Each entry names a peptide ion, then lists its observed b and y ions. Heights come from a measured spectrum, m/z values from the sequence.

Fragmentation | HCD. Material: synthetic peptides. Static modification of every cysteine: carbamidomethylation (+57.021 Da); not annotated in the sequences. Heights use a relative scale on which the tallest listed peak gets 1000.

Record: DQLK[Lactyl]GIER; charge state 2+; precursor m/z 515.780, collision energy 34
175.119:958 y(1);
244.093:712 b(2);
304.162:145 y(2);
337.695:62 y(5)(2+);
357.177:109 b(3);
394.237:41 y(6)(2+);
417.246:100 y(3);
474.267:1000 y(4);
557.293:24 b(4);
674.383:788 y(5);
787.467:801 y(6)

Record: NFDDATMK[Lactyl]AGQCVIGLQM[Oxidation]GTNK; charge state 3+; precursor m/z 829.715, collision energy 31
147.113:179 y(1);
261.156:187 y(2);
262.119:292 b(2);
347.663:19 y(6)(2+);
362.203:46 y(3);
377.146:38 b(3);
404.205:120 y(7)(2+);
419.225:189 y(4);
432.716:13 y(8)(2+);
489.258:113 y(9)(2+);
492.173:58 b(4);
498.211:146 b(8)(2+);
533.729:23 b(9)(2+);
538.792:15 y(10)(2+);
562.240:77 b(10)(2+);
563.210:122 b(5);
566.260:176 y(5);
618.807:4 y(11)(2+);
626.269:93 b(11)(2+);
664.257:148 b(6);
694.319:260 y(6);
746.866:6 y(14)(2+);
795.298:93 b(7);
807.403:199 y(7);
864.424:1000 y(8);
897.413:20 b(16)(2+);
962.968:14 y(17)(2+);
977.508:667 y(9);
995.414:166 b(8);
1066.451:125 b(9);
1076.577:96 y(10);
1171.016:7 b(21)(2+);
1251.531:27 b(11);
1421.688:4 y(13)

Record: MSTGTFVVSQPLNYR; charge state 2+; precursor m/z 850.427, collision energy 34
175.119:1000 y(1);
219.080:81 b(2);
338.182:262 y(2);
662.356:406 y(11)(2+);
662.362:406 y(5);
790.421:97 y(6);
877.453:387 y(7);
976.521:455 y(8);
1075.589:220 y(9);
1222.658:123 y(10)

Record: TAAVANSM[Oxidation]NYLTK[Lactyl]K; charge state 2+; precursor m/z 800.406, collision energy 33
147.113:93 y(1);
173.092:677 b(2);
244.129:1000 b(3);
343.198:152 b(4);
347.229:231 y(2);
414.235:45 b(5);
448.277:329 y(3);
561.361:186 y(4);
724.424:83 y(5);
838.467:123 y(6);
985.502:65 y(7);
1072.534:133 y(8);
1186.577:156 y(9);
1257.614:268 y(10);
1356.683:46 y(11);
1427.720:33 y(12)

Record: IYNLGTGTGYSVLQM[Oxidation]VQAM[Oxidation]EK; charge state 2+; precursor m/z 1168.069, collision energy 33
147.113:77 y(1);
276.155:111 y(2);
277.155:595 b(2);
391.198:1000 b(3);
423.191:305 y(3);
494.228:463 y(4);
504.282:75 b(4);
622.286:308 y(5);
721.355:178 y(6);
868.390:186 y(7);
996.449:128 y(8);
1109.533:275 y(9);
1208.601:91 y(10);
1295.633:104 y(11);
1515.718:83 y(13)

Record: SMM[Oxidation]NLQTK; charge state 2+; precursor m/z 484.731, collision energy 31
147.113:536 y(1);
219.080:384 b(2);
248.160:331 y(2);
302.177:25 y(5)(2+);
366.115:143 b(3);
375.694:154 y(6)(2+);
376.219:334 y(3);
441.215:158 y(7)(2+);
480.158:61 b(4);
489.303:267 y(4);
593.242:107 b(5);
603.346:512 y(5);
721.301:42 b(6);
750.381:1000 y(6);
822.348:3 b(7);
881.422:9 y(7)

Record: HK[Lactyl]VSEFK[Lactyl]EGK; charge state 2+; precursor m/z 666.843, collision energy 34
147.113:187 y(1);
204.134:415 y(2);
327.166:46 b(5)(2+);
333.177:221 y(3);
338.182:1000 b(2);
437.251:128 b(3);
524.283:75 b(4);
533.293:228 y(4);
593.791:61 b(9)(2+);
653.325:104 b(5);
680.361:184 y(5);
800.394:217 b(6);
809.404:88 y(6);
896.436:461 y(7);
995.504:871 y(8);
1000.510:158 b(7);
1129.552:150 b(8);
1186.574:79 b(9);
1195.620:372 y(9)

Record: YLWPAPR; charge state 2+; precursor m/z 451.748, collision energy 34
175.119:221 y(1);
220.634:35 y(4)(2+);
272.172:99 y(2);
277.155:61 b(2);
343.209:72 y(3);
440.262:1000 y(4);
626.341:434 y(5);
739.425:61 y(6)

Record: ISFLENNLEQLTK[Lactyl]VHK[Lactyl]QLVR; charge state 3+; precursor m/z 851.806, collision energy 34
175.119:398 y(1);
201.123:262 b(2);
274.187:127 y(2);
348.192:314 b(3);
387.271:136 y(3);
426.756:50 y(6)(2+);
461.276:36 b(4);
476.290:40 y(7)(2+);
515.330:276 y(4);
576.348:68 y(8)(2+);
626.872:141 y(9)(2+);
683.414:146 y(10)(2+);
715.446:433 y(5);
747.444:85 y(11)(2+);
811.965:198 y(12)(2+);
852.505:1000 y(6);
868.507:159 y(13)(2+);
925.528:81 y(14)(2+);
951.573:559 y(7);
982.550:181 y(15)(2+);
1047.071:140 y(16)(2+);
1103.613:109 y(17)(2+);
1151.690:366 y(8);
1177.147:31 y(18)(2+);
1220.663:39 y(19)(2+);
1252.737:696 y(9);
1365.821:309 y(10);
1493.880:281 y(11);
1622.922:202 y(12);
1736.006:35 y(13)

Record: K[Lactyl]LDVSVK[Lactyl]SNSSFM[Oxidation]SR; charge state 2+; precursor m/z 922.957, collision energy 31
175.119:221 y(1);
262.151:125 y(2);
314.207:327 b(2);
409.186:116 y(3);
429.234:1000 b(3);
466.201:5 y(8)(2+);
528.303:141 b(4);
556.255:71 y(4);
601.817:11 b(10)(2+);
615.335:128 b(5);
643.287:84 y(5);
714.403:41 b(6);
730.319:74 y(6);
835.901:14 b(14)(2+);
844.362:89 y(7);
931.394:358 y(8);
1001.551:20 b(8);
1131.510:327 y(9);
1230.578:47 y(10);
1289.658:46 b(11);
1317.610:179 y(11);
1416.679:16 y(12);
1531.706:76 y(13);
1583.762:15 b(13)

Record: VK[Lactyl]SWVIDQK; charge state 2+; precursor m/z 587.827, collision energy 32
147.113:186 y(1);
252.145:35 y(4)(2+);
275.171:479 y(2);
287.155:4 b(4)(2+);
300.192:678 b(2);
387.224:200 b(3);
390.198:394 y(3);
503.282:357 y(4);
538.293:124 y(8)(2+);
573.303:88 b(4);
602.351:238 y(5);
672.372:35 b(5);
785.456:4 b(6);
788.430:225 y(6);
875.462:1000 y(7);
1028.541:4 b(8);
1075.578:122 y(8)